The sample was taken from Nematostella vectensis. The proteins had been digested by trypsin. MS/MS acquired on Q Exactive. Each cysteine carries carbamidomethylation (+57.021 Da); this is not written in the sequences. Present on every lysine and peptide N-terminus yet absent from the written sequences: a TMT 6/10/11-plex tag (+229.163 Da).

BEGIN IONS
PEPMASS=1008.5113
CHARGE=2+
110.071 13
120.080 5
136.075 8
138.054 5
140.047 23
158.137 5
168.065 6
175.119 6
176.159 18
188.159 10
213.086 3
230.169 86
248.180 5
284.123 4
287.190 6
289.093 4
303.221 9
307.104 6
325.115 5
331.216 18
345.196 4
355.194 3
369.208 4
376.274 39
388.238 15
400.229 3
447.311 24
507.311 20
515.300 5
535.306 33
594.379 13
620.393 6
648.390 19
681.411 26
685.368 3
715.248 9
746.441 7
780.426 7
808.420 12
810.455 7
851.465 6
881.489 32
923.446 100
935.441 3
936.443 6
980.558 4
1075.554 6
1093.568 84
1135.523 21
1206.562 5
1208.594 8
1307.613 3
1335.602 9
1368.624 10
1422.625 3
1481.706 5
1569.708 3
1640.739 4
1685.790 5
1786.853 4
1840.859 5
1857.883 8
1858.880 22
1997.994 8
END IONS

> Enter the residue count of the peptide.
Length: 14 residues.

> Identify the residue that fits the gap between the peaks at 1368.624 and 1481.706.
The residue mass of leucine or isoleucine (L/I) is 113.084, which matches the gap of 113.082.

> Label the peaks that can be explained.
y1 376.274, y2 447.311, y3 594.379, y4 681.411, y5 810.455, y6 881.489, y8 1093.568, y9 1208.594, y10 1368.624, y11 1481.706, y13 1685.790, b1 331.216, b2 388.238, b3 535.306, b4 648.390, b5 808.420, b6 923.446, b8 1135.523, b9 1206.562, b10 1335.602, b11 1422.625, b12 1569.708, b13 1640.739, y8-18 1075.554, a1 303.221, a3 507.311, a4 620.393, a5 780.426, a10 1307.613, internal DP 213.086, internal PDA 284.123, F immonium 120.080, whole tag 230.169

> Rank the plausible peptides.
{"TGFLCDPDAESFAK": "very high, 99%"}

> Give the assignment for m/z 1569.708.
m/z 1569.708 is b12: the first 12 residues (TGFLCDPDAESF), charge 1+.

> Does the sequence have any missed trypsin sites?
Zero missed sites.